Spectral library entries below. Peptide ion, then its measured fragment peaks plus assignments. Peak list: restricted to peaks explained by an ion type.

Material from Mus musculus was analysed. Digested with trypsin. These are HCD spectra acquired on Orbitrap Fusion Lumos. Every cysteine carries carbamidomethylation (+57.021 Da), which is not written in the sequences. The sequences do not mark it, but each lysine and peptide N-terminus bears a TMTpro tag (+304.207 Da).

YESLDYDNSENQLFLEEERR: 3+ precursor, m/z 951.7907
    912.464(100.0) <b5>
    832.907(96.0) <y13++ isotope>
    175.119(89.7) <y1>
    832.406(78.6) <y13++>
    971.450(70.1) <y15++>
    331.222(44.2) <y2>
    684.355(42.3) <b3>
    136.076(39.8) <imm. Y>
    961.476(36.8) <y7-NH3>
    597.322(36.0) <b2>
    1190.554(34.1) <b7>
    468.279(33.4) <b1>
    305.216(32.1) <cleaved tag>
    797.439(30.1) <b4>
    814.411(28.2) <y6-NH3>
    1074.556(24.7) <y8-NH3>
    460.266(22.6) <y3>
    824.394(22.0) <y13-NH3++ isotope>
    701.324(21.6) <y5-NH3>
    667.347(18.3) <y10++>
    112.087(18.2) <imm. R-NH3>
    1317.668(17.8) <y10-NH3 isotope>
    1028.962(17.4) <y16++>
    589.310(16.3) <y4>
    295.156(16.0) <y4++>
    243.109(16.0) <internal NQ>
    1663.813(15.4) <y13>
    314.194(14.9) <y2-NH3>
    978.504(14.5) <y7>
    1316.659(14.3) <y10-NH3>
    823.898(13.4) <y13-NH3++>
    440.283(12.8) <a1>
    1304.587(12.7) <b8>
    279.098(12.6) <internal DY>
    572.281(12.4) <y4-NH3>
    1549.750(11.4) <y12>
Certainty: almost certain

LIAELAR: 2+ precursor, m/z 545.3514
    175.119(100.0) <y1>
    731.463(99.8) <b4>
    359.240(49.8) <y3>
    418.299(40.8) <b1>
    602.421(38.3) <b3>
    531.383(34.0) <b2>
    844.546(25.6) <b5>
    672.403(24.8) <y6>
    305.215(24.0) <cleaved tag>
    314.171(21.8) <internal IAE>
    229.130(16.0) <y2-NH3>
    158.093(15.8) <y1-NH3>
    559.319(14.8) <y5>
    390.304(13.8) <a1>
    296.160(11.9) <internal IAE-H2O>
    102.055(11.5) <imm. E>
    246.156(8.3) <y2>
    342.214(7.2) <y3-NH3>
Certainty: highly likely
Could also be: LLAELAR	less likely

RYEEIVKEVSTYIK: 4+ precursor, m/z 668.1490
    451.320(100.0) <y1>
    564.405(65.1) <y2>
    552.659(45.6) <b8+++>
    915.548(37.7) <y5>
    727.468(35.5) <y3>
    585.681(32.6) <b9+++>
    305.214(28.8) <cleaved tag>
    614.693(24.7) <b10+++>
    702.731(22.1) <b12+++>
    136.076(21.6) <imm. Y>
    648.376(19.5) <b11+++>
    963.053(14.7) <b11-H2O++>
    740.426(13.2) <b13+++>
    878.018(13.1) <b9++>
    663.898(13.1) <p-NH3++++>
    921.535(13.1) <b10++>
    1014.617(12.3) <y6>
    441.735(11.8) <b4++>
    1053.591(11.0) <b12++>
    972.060(10.8) <b11++>
    663.643(10.5) <p-H2O++++>
    865.440(10.1) <b4-NH3>
    1094.615(8.7) <b6>
    978.514(8.5) <b5-NH3>
Certainty: almost certain

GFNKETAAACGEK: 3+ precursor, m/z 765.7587
    451.321(100.0) <y1>
    678.891(78.2) <b7++>
    868.452(66.7) <y5>
    305.214(61.1) <cleaved tag>
    797.416(59.9) <y4>
    643.375(48.8) <b6++>
    714.408(47.4) <b8++>
    749.930(46.2) <b9++>
    939.488(41.0) <y6>
    1111.568(39.3) <y8>
    1010.532(39.0) <y7>
    637.386(34.2) <y3>
Certainty: almost certain

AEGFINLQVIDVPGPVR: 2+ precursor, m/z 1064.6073
    624.383(100.0) <y6>
    525.314(29.2) <y5>
    709.387(19.5) <b4>
    936.516(19.2) <b6>
    508.289(15.6) <y5-NH3>
    376.252(12.5) <b1>
    822.470(12.3) <b5>
    681.393(11.1) <a4>
    1049.597(11.1) <b7>
    348.258(10.3) <a1>
    428.263(9.9) <y4>
    305.215(7.9) <cleaved tag>
    505.298(7.8) <b2>
    607.358(7.0) <y6-NH3>
Certainty: almost certain

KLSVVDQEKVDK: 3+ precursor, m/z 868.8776
    451.321(100.0) <y1>
    1250.799(62.1) <b6>
    737.518(58.3) <b1>
    305.215(44.2) <cleaved tag>
    566.348(37.7) <y2>
    1077.654(31.7) <b11++>
    665.416(25.1) <y3>
    677.915(23.7) <y6++>
    970.607(21.4) <b9++>
    1135.773(20.0) <b5>
    625.902(19.9) <b6++>
    549.363(19.6) <y4++>
    1036.705(19.0) <b4>
    850.604(17.7) <b2>
    1354.824(15.2) <y6>
    1097.722(14.7) <y4>
    469.319(13.8) <b3++>
    1469.852(11.5) <y7>
    1020.145(11.2) <b10++>
    669.405(11.0) <y6-NH3++>
    709.522(10.3) <a1>
    518.855(9.6) <b4++>
    1507.893(9.4) <b8>
    613.885(8.2) <y5++>
    1337.791(7.3) <y6-NH3>
    369.262(7.1) <b1++>
    1568.918(6.9) <y8>
    689.933(6.9) <b7++>
    1755.018(6.6) <y10>
    568.389(6.4) <b5++>
    668.907(6.3) <y6-H2O++>
    862.870(6.0) <p-H2O+++>
Certainty: almost certain